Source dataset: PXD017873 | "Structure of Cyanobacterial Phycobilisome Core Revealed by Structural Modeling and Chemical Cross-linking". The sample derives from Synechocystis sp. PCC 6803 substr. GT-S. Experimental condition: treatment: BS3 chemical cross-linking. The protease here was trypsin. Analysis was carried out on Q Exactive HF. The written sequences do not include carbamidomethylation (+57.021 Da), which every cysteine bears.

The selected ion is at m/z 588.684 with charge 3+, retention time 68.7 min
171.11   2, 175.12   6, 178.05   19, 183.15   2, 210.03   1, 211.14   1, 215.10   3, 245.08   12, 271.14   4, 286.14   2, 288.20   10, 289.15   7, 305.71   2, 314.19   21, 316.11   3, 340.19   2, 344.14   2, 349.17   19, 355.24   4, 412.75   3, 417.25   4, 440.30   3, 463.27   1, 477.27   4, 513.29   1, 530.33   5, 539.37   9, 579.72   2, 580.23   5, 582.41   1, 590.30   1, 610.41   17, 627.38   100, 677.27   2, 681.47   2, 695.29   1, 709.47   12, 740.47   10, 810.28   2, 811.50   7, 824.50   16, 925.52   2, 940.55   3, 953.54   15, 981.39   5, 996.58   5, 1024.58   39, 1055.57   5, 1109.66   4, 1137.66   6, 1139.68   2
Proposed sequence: RLGIVAVDEAIPLELR
Probability correct: 0.99
Mods: none | Matched intensity: 82% | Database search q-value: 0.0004 | Species: Synechocystis sp. | Measured neutral mass: 1763.030 Da | Peptide ends: one end was not made by the enzyme | Order taken from the database: R1-I4
Ions assigned: 171.11 (internal LG) | 175.12 (y1) | 183.15 (internal IP-28) | 211.14 (internal IP) | 215.10 (internal VD) | 245.08 (internal DE) | 286.14 (internal AVD) | 288.20 (y2) | 305.71 (b6^2) | 314.19 (y5^2) | 316.11 (internal DEA) | 340.19 (internal PLE) | 344.14 (internal VDE) | 355.24 (b7^2) | 412.75 (b8^2) | 417.25 (y3) | 440.30 (b4) | 477.27 (b9^2) | 530.33 (y4) | 539.37 (b5) | 582.41 (a6) | 610.41 (b6) | 627.38 (y5) | 681.47 (a7) | 709.47 (b7) | 740.47 (y6) | 811.50 (y7) | 824.50 (b8) | 940.55 (y8) | 953.54 (b9) | 996.58 (a10) | 1024.58 (b10) | 1055.57 (y9) | 1109.66 (a11) | 1137.66 (b11)